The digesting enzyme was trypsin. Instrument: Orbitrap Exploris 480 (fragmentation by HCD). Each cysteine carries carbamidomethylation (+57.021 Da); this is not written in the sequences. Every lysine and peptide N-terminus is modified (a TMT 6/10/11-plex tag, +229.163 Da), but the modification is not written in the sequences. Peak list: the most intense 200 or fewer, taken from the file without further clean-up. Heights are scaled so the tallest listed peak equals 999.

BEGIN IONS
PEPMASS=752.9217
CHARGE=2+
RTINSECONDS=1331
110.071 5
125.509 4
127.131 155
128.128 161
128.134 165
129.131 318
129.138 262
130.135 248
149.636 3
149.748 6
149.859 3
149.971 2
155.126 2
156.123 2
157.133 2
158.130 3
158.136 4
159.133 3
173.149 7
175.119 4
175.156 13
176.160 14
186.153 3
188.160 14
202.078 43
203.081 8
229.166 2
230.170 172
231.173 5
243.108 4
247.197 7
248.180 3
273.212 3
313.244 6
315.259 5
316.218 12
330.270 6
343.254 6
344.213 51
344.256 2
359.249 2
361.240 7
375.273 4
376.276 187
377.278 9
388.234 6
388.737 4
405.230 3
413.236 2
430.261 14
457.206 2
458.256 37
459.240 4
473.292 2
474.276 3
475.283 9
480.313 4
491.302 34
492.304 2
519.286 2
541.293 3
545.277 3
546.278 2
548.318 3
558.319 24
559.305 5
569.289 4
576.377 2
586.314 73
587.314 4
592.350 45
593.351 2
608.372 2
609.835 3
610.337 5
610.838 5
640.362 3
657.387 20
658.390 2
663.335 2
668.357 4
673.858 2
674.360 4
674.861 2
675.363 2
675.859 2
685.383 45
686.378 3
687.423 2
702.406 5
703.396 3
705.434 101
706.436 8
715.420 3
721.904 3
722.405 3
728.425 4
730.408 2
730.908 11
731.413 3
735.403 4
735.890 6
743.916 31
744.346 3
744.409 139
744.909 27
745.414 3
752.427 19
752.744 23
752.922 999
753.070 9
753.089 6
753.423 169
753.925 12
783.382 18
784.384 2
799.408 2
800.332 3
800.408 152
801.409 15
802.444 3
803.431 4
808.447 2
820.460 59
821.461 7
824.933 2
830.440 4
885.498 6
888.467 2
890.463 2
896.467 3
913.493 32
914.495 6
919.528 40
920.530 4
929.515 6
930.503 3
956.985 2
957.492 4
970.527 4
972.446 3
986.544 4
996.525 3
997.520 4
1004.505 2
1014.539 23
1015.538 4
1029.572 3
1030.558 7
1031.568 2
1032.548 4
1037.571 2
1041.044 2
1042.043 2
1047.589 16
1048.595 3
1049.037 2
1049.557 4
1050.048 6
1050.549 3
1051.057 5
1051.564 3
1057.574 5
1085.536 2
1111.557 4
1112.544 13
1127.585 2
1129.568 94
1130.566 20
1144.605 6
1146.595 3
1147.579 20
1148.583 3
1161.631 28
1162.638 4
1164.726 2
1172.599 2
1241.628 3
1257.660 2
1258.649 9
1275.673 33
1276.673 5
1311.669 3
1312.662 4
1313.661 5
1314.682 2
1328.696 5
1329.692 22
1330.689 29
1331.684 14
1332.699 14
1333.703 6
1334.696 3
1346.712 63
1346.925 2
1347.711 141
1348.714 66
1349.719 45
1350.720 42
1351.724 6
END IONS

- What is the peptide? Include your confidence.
  1. NNQVDLTDK (confidence 99%)

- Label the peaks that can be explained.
    127.131 reporter
  128.128 reporter
  128.134 reporter
  129.131 reporter
  129.138 reporter
  130.135 reporter
  230.170 intact tag
  231.173 intact tag 13C
  243.108 NQ internal
  316.218 a1
  344.213 b1
  359.249 y1-NH3
  376.276 y1
  377.278 y1 13C
  430.261 a2
  457.206 NQVD internal
  458.256 b2
  473.292 y2-H2O
  474.276 y2-NH3
  491.302 y2
  492.304 y2 13C
  558.319 a3
  569.289 b3-NH3
  586.314 b3
  587.314 b3 13C
  592.350 y3
  593.351 y3 13C
  657.387 a4
  658.390 a4 13C
  668.357 b4-NH3
  685.383 b4
  687.423 y4-H2O
  705.434 y4
  706.436 y4 13C
  743.916 p-H2O^2
  744.409 p-NH3^2
  744.909 p-NH3^2 13C
  745.414 p-NH3^2 13C2
  752.922 p^2
  753.423 p^2 13C
  753.925 p^2 13C2
  783.382 b5-NH3
  784.384 b5-NH3 13C
  800.408 b5
  801.409 b5 13C
  802.444 y5-H2O
  803.431 y5-NH3
  820.460 y5
  821.461 y5 13C
  885.498 a6
  896.467 b6-NH3
  913.493 b6
  914.495 b6 13C
  919.528 y6
  920.530 y6 13C
  986.544 a7
  996.525 b7-H2O
  997.520 b7-NH3
  1014.539 b7
  1015.538 b7 13C
  1029.572 y7-H2O
  1030.558 y7-NH3
  1031.568 y7-NH3 13C
  1047.589 y7
  1048.595 y7 13C
  1111.557 b8-H2O
  1112.544 b8-NH3
  1129.568 b8
  1130.566 b8 13C
  1144.605 y8-NH3
  1161.631 y8
  1162.638 y8 13C

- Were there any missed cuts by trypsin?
  It has none.